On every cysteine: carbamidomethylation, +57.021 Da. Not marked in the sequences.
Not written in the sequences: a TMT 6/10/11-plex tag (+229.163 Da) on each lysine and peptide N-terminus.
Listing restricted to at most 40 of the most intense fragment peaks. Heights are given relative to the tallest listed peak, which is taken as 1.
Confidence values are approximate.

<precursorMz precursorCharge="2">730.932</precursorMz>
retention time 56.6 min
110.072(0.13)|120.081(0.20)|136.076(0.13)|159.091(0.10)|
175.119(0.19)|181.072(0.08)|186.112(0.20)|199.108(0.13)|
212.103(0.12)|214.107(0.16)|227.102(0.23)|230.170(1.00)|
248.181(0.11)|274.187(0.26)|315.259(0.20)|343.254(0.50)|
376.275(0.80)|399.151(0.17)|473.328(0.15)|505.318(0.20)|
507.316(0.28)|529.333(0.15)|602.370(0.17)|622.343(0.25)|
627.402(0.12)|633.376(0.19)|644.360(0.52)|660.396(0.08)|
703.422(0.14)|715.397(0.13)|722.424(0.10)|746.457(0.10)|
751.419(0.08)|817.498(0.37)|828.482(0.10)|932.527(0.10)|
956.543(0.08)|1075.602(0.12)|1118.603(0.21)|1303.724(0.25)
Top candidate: LWDALQEK, 0.99
Mods: only the fixed ones
Theoretical neutral mass: 1459.8441 Da
Bonds covered: 7 of 7
Order not fixed by the main ion series: none
Peak identities:
110.072(0.13) "?"|120.081(0.20) "?"|136.076(0.13) "?"|159.091(0.10) "immonium W"|
175.119(0.19) "?"|181.072(0.08) "?"|186.112(0.20) "?"|199.108(0.13) "?"|
212.103(0.12) "?"|214.107(0.16) "?"|227.102(0.23) "?"|230.170(1.00) "tag ion"|
248.181(0.11) "?"|274.187(0.26) "?"|315.259(0.20) "a1"|343.254(0.50) "b1"|
376.275(0.80) "y1"|399.151(0.17) "?"|473.328(0.15) "?"|505.318(0.20) "y2"|
507.316(0.28) "?"|529.333(0.15) "b2"|602.370(0.17) "?"|622.343(0.25) "?"|
627.402(0.12) "?"|633.376(0.19) "y3"|644.360(0.52) "b3"|660.396(0.08) "?"|
703.422(0.14) "?"|715.397(0.13) "b4"|722.424(0.10) "?"|746.457(0.10) "y4"|
751.419(0.08) "?"|817.498(0.37) "y5"|828.482(0.10) "b5"|932.527(0.10) "y6"|
956.543(0.08) "b6"|1075.602(0.12) "?"|1118.603(0.21) "y7"|1303.724(0.25) "?"

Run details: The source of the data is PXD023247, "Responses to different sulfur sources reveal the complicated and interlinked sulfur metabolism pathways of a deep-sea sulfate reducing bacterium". Derived from Oceanidesulfovibrio marinus. Sample details: run type: fraction series; strain: CS1; material: cells. Protein digestion was performed with trypsin. The fragmentation method was HCD, and the measurements were made on Q Exactive Plus.